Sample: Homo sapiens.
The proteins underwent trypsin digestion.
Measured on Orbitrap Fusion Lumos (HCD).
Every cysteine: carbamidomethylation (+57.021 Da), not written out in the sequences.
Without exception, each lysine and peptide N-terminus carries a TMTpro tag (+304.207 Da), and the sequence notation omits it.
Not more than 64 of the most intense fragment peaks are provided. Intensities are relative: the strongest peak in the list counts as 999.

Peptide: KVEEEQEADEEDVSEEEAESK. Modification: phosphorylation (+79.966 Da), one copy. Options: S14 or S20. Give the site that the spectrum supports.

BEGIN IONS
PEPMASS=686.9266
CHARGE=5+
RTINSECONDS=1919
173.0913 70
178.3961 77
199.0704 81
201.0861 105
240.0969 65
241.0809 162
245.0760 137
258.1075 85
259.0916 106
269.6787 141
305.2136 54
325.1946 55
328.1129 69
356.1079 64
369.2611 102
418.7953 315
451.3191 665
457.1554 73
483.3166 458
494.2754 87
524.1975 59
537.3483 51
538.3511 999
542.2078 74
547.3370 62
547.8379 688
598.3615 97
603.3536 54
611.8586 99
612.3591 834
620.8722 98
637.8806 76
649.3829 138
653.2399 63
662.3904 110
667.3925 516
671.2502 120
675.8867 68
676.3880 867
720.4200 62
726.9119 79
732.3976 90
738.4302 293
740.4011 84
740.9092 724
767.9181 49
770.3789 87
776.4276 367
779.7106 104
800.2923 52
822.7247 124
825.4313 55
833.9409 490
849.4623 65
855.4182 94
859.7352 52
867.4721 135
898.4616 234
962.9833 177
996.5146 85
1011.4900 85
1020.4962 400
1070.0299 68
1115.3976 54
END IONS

Localized to S14: KVEEEQEADEEDVS(ph)EEEAESK. The fragment evidence, y2++ at 269.6787, y2 at 538.3511 and y4 at 738.4302, agrees with S14 but not with S20.

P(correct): 0.99
Fragment ions:
internal-EA-CO	173.0913
internal-EA	201.0861
internal-EQ-H2O	240.0969
internal-EE-H2O	241.0809
internal-DE	245.0760
internal-EQ	258.1075
internal-EE	259.0916
y2++	269.6787
cleaved tag	305.2136
y3-H2O++	325.1946
b1++	369.2611
b2++	418.7953
y1	451.3191
b3++	483.3166
y2	538.3511
b4++	547.8379
b5-H2O++	603.3536
b5++	612.3591
y3-H2O	649.3829
y3	667.3925
b6++	676.3880
y4-H2O	720.4200
b7-NH3++	732.3976
y4	738.4302
b7++	740.9092
b8-NH3++	767.9181
b8++	776.4276
b9-NH3++	825.4313
b9++	833.9409
y5-H2O	849.4623
y5	867.4721
b10++	898.4616
b11++	962.9833
y6	996.5146
b12-H2O++	1011.4900
b12++	1020.4962
b13++	1070.0299